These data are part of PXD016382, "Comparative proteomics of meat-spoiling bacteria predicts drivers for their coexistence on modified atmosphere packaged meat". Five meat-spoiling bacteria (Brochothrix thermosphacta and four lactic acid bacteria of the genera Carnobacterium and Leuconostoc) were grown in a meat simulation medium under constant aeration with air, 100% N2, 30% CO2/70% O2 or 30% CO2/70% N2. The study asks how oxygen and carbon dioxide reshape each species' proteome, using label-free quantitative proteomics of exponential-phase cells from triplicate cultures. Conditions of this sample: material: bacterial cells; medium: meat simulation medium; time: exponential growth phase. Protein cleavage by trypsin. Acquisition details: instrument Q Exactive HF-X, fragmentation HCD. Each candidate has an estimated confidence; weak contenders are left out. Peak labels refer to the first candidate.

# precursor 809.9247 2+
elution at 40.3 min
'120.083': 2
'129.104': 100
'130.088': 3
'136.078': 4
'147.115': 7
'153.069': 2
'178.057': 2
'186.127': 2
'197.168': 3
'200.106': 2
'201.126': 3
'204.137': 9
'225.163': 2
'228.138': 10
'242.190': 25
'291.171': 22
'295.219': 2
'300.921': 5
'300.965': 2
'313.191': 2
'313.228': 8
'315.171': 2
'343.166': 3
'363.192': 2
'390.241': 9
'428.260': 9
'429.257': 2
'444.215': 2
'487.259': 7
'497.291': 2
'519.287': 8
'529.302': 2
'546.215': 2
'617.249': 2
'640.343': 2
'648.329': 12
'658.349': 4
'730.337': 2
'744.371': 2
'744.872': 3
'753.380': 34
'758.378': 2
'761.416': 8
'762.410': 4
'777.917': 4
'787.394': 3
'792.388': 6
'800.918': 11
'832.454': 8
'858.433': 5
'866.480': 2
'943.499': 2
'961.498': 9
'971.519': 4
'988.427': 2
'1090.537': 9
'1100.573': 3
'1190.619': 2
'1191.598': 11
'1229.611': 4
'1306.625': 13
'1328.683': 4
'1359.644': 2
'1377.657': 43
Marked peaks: y_1 +K (147.12), y_2 +G (204.14), y_3 +S (291.17), y_4 +V (390.24), y_5 +E (519.29), y_6 +E (648.33), y_7 +I (761.42), y_8 +A (832.45), y_9 +E (961.50), y_10 +E (1090.54), y_11 +T (1191.60), y_12 +D (1306.63), y_13 +A (1377.66), y_14^2+ +K (753.38), b_2 +IK (242.19), b_3 +A (313.23), b_4 +D (428.26), b_5 +T (529.30), b_6 +E (658.35), b_7 +E (787.39), b_8 +A (858.43), b_9 +I (971.52), b_10 +E (1100.57), b_11 +E (1229.61), b_12 +V (1328.68), y_1-H2O (129.10), y_1-NH3 (130.09), y_2-H2O (186.13), y_13-H2O (1359.64), y_14-H2O^2+ (744.37), y_14-NH3^2+ (744.87), b_2-NH3 (225.16), b_3-H2O (295.22), b_6-H2O (640.34), parent-H2O^2+ (800.92), int KAD (315.17)
Suggested sequence: IKADTEEAIEEVSGK
Certainty: 0.99
Elemental formula: C68H115N17O28; Calculated monoisotopic mass: 1617.8097 Da; Intensity explained: 83%; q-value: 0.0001; Species: Brochothrix thermosphacta